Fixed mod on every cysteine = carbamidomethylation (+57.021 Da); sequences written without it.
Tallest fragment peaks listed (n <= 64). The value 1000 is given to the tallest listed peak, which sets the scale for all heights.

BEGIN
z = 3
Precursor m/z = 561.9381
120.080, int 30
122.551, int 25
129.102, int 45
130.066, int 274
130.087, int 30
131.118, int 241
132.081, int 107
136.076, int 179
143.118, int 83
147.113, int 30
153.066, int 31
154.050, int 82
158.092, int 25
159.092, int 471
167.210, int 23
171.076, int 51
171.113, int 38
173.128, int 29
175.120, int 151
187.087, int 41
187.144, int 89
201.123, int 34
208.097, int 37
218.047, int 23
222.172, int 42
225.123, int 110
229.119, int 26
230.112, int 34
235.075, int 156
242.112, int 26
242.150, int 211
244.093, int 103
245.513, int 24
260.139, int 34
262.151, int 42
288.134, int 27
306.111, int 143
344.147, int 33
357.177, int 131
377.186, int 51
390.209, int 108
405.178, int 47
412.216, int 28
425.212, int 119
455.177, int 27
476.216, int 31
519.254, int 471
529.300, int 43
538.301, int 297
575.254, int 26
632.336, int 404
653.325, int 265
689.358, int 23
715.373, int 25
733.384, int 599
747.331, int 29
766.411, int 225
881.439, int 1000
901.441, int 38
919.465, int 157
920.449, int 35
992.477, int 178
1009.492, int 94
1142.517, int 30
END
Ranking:
1. SM[Oxidation]AVASTTWTIENTR - confident, 99%
Modifications: oxidation on M2
Matched intensity: 44%
Bonds covered: 10 of 14
Source protein: Small secreted protein (BJF96_g6691, A0A2J8D9Z8)
Protein positions: 27-41
Organism: Verticillium dahliae
Residues the ladder does not order: S1-M2, S6-T8, N13-T14
Annotation:
| m/z | ion |
|---|---|
| 158.092 | y1-NH3 |
| 159.092 | Imm-W |
| 171.076 | b2-CH4SO |
| 175.120 | y1 |
| 235.075 | b2 |
| 242.112 | b3-CH4SO |
| 242.150 | int(AVA) |
| 306.111 | b3 |
| 357.177 | int(IEN) |
| 377.186 | a4 |
| 390.209 | y3 |
| 405.178 | b4 |
| 412.216 | b5-CH4SO |
| 476.216 | b5 |
| 519.254 | y4 |
| 632.336 | y5 |
| 715.373 | y6-H2O |
| 733.384 | y6 |
| 747.331 | b8-H2O |
| 901.441 | y7-H2O |
| 919.465 | y7 |

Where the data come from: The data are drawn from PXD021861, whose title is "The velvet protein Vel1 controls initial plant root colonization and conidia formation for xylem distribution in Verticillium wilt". Sample: Verticillium dahliae JR2. Sample details: strain: JR2; material: mycelium; medium: potato dextrose medium; time: 72 h growth; extract: GFP-Trap affinity pull-down. Enzymatic digestion was performed using trypsin. The spectra were recorded on Q Exactive HF. Fragment m/z values are singly charged equivalents where a charge could be assigned, and as recorded otherwise.